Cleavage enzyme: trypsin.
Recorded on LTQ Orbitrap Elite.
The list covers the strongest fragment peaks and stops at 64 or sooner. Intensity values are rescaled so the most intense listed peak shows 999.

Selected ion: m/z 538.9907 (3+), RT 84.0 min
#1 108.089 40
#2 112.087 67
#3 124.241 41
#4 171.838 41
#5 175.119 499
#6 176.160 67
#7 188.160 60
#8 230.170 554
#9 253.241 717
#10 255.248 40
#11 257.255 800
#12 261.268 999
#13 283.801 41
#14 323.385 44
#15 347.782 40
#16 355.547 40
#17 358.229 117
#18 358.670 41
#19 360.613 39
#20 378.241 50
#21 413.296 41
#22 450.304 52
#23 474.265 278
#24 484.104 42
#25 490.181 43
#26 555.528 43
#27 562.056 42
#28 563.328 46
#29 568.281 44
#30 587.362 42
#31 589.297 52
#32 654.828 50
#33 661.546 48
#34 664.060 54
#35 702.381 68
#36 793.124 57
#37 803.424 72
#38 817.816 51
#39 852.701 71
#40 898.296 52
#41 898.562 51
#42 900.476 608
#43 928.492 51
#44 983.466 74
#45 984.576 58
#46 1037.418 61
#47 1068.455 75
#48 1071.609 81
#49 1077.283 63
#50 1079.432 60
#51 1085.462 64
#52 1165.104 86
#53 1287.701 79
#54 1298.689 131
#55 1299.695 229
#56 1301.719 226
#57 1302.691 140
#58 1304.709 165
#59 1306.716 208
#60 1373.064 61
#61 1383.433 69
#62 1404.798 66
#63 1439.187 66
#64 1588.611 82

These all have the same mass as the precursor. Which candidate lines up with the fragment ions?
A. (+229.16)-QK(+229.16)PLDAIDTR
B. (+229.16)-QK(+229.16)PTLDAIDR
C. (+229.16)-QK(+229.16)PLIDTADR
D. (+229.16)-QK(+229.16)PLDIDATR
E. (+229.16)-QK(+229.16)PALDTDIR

The answer is (+229.16)-QK(+229.16)PTLDAIDR, option B. Matched b and y ions by option: 4 for A, 7 for B, 4 for C, 4 for D and 4 for E.

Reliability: 0.99
Interpreted peaks: 900.476 (y8); 230.170 (intact tag); 175.119 (y1); 474.265 (y4); 358.229 (b1); 803.424 (y7); 702.381 (y6); 112.087 (imm R-NH3); 589.297 (y5)